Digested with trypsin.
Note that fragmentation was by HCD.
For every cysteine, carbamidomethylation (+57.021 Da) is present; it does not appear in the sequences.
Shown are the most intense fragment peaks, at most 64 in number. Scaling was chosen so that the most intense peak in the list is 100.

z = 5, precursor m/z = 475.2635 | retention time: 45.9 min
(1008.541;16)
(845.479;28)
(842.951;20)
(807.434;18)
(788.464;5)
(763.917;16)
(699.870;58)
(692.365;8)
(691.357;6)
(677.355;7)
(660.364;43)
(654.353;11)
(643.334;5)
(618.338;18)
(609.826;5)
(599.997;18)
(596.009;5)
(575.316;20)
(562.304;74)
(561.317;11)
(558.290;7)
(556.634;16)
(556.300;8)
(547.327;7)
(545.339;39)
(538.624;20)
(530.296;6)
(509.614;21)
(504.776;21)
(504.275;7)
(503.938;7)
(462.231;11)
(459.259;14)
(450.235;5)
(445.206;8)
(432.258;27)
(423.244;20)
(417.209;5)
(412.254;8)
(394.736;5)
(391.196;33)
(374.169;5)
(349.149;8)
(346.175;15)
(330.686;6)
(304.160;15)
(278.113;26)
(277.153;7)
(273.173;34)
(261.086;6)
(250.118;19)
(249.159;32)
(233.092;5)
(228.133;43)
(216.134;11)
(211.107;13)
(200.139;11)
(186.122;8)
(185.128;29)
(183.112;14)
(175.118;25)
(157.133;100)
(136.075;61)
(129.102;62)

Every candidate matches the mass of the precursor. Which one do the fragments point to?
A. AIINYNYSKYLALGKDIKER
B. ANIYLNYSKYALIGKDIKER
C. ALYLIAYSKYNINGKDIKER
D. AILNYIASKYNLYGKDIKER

D = AILNYIASKYNLYGKDIKER.

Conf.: almost certain, 99%
Assignments: imm. Y at 136.075; a2 at 157.133; y1 at 175.118; b2 at 185.128; internal-GK at 186.122; internal-LN-CO at 200.139; internal-SK at 216.134; internal-LN at 228.133; internal-YI-CO at 249.159; internal-NY-CO at 250.118; y4^2 at 273.173; internal-YI at 277.153; internal-NY at 278.113; y2 at 304.160; y5^2 at 330.686; internal-LNY at 391.196; y6^2 at 394.736; b4 at 412.254; y7^2 at 423.244; y3 at 432.258; internal-ASKY at 450.235; internal-NYIA at 462.231; y8^2 at 504.776; y12^3 at 509.614; y13^3 at 538.624; y4 at 545.339; b5-NH3 at 558.290; y9^2 at 561.317; y14^3 at 562.304; b5 at 575.316; y15^3 at 599.997; y10-NH3^2 at 609.826; y10^2 at 618.338; y5-NH3 at 643.334; y16^3 at 654.353; y5 at 660.364; y11-NH3^2 at 691.357; y17^3 at 692.365; y11^2 at 699.870; y12^2 at 763.917; y6 at 788.464; y13^2 at 807.434; y14^2 at 842.951; y7 at 845.479; y8 at 1008.541